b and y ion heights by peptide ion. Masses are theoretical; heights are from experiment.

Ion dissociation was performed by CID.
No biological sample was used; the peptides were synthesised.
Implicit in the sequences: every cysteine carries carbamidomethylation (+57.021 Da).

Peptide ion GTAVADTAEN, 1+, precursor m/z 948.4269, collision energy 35
333.1405	1	y3
434.1881	4	y4
515.2460	9	b6
549.2151	9	y5
616.2937	18	b7
620.2522	15	y6
687.3308	58	b8
719.3206	10	y7
790.3577	7	y8
816.3734	100	b9
891.4054	3	y9

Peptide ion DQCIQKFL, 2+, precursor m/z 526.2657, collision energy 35
244.0928	13	b2
279.1703	33	y2
387.1842	27	b6++
404.1234	21	b3
407.2653	33	y3
460.7184	100	b7++
468.7522	10	y7++
517.2075	50	b4
535.3239	13	y4
645.2661	35	b5
648.4079	13	y5
773.3610	60	b6
808.4386	35	y6
920.4294	56	b7

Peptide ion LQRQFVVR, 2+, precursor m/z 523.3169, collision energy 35
175.1190	68	y1
242.1499	14	b2
274.1874	12	y2
337.1927	2	b5++
373.2558	34	y3
386.7269	4	b6++
398.2510	18	b3
402.7456	12	y6++
436.2610	10	b7++
466.7749	14	y7++
648.3828	50	y5
673.3780	14	b5
772.4464	50	b6
804.4839	4	y6
871.5148	100	b7

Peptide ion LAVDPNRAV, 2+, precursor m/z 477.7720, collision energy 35
185.1284	34	b2
189.1234	2	y2
278.6637	23	y5++
284.1969	15	b3
336.1772	2	y6++
345.2245	1	y3
383.7140	5	b7++
385.7114	28	y7++
399.2238	45	b4
419.2325	25	b8++
421.2299	2	y8++
459.2674	3	y4
556.3202	100	y5
671.3471	69	y6
766.4206	6	b7
770.4155	60	y7
837.4577	5	b8
841.4526	5	y8

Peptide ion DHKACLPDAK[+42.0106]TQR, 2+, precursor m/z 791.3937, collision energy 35
253.0931	6	b2
363.1736	3	b6++
381.1881	4	b3
404.2252	2	y3
452.2252	6	b4
574.3307	2	y4
612.2559	6	b5
645.3679	21	y5
665.3508	29	y11++
725.3399	22	b6
733.8802	100	y12++
760.3948	2	y6
822.3927	3	b7
857.4476	43	y7
937.4196	11	b8
970.5316	12	y8
1008.4567	1	b9
1130.5623	22	y9
1178.5623	2	b10
1201.5994	30	y10
1329.6943	4	y11
1407.6686	1	b12